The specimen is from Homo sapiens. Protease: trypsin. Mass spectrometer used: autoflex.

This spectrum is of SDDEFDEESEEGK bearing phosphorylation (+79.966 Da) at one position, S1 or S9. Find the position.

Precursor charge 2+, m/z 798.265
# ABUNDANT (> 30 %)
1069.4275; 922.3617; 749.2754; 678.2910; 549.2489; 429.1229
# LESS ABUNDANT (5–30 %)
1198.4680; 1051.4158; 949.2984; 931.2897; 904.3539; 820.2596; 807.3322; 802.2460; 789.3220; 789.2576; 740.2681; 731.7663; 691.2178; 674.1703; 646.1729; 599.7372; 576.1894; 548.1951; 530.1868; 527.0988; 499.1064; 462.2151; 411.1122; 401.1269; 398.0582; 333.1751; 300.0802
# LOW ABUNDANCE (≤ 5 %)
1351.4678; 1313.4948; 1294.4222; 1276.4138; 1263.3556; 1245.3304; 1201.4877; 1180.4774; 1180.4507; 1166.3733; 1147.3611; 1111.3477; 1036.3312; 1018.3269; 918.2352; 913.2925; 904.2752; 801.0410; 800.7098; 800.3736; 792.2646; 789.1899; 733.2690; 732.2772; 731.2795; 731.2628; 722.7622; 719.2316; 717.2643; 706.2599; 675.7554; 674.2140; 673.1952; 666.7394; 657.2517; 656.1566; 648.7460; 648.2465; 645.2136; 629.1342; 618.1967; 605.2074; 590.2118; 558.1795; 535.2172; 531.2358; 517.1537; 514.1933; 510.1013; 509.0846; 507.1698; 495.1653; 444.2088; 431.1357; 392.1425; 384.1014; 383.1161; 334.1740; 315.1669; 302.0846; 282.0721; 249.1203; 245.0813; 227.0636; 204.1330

Localization to S1 is in line with y(5) at 549.2489, y(8) at 922.3617 and y(9) at 1069.4275; localization to S9 is not. Site: S1. Peptide: S(+79.97)DDEFDEESEEGK.

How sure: 99%
Fragment matches: 204.1330: y(2), 333.1751: y(3), 462.2151: y(4), 549.2489: y(5), 678.2910: y(6), 807.3322: y(7), 922.3617: y(8), 1069.4275: y(9), 535.2172: y(9)^2, 1198.4680: y(10), 599.7372: y(10)^2, 1313.4948: y(11), 657.2517: y(11)^2, 398.0582: b(3), 527.0988: b(4), 674.1703: b(5), 789.1899: b(6), 918.2352: b(7), 1263.3556: b(10), 315.1669: y(3)-H2O, 444.2088: y(4)-H2O, 531.2358: y(5)-H2O, 789.3220: y(7)-H2O, 904.3539: y(8)-H2O, 1051.4158: y(9)-H2O, 1180.4507: y(10)-H2O, 648.2465: y(11)-H2O^2, 300.0802: b(3)-H3PO4, 429.1229: b(4)-H3PO4, 509.0846: b(4)-H2O, 576.1894: b(5)-H3PO4, 656.1566: b(5)-H2O, 691.2178: b(6)-H3PO4, 820.2596: b(7)-H3PO4, 949.2984: b(8)-H3PO4, 1036.3312: b(9)-H3PO4, 1245.3304: b(10)-H2O, 1294.4222: b(11)-H3PO4, 499.1064: a(4), 646.1729: a(5), 749.2754: p-H3PO4^2, 789.2576: p-H2O^2, 392.1425: int(DEF), 507.1698: int(DDEF), 648.7460: y(11)-H2O^2 isotope